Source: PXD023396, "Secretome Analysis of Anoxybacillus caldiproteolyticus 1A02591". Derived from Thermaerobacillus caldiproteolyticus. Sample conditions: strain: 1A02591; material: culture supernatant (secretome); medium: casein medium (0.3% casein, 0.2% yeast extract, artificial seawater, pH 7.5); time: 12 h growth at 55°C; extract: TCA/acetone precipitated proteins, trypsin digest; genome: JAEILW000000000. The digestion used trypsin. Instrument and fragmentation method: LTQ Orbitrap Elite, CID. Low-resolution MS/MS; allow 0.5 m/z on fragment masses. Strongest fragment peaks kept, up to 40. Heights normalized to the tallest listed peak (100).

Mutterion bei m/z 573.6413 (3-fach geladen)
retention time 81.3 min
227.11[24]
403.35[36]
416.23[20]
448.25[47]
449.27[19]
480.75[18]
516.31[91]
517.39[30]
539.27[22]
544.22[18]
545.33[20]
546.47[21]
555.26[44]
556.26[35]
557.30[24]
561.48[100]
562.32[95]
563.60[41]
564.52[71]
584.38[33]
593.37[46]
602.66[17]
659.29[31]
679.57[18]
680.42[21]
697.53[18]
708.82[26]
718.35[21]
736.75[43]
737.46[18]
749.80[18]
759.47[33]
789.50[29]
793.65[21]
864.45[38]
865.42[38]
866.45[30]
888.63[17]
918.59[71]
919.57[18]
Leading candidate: QIAYNAGLEGSVIVER (0.90)
Formula: C75H123N21O25
Monoisotopic mass: 1717.8999 Da
Bonds covered: 6 of 15
Order taken from the database: Q1-G7, G10-V12, E15-R16
Explained peaks:
mz,ion
516.31,y4
593.37,b12-H2O 2+
403.35,y3
759.47,y7
659.29,b13 2+
517.39,y4 M+1
708.82,b14 2+
718.35,b7
416.23,b8 2+
480.75,b9 2+
602.66,b12 2+
888.63,y8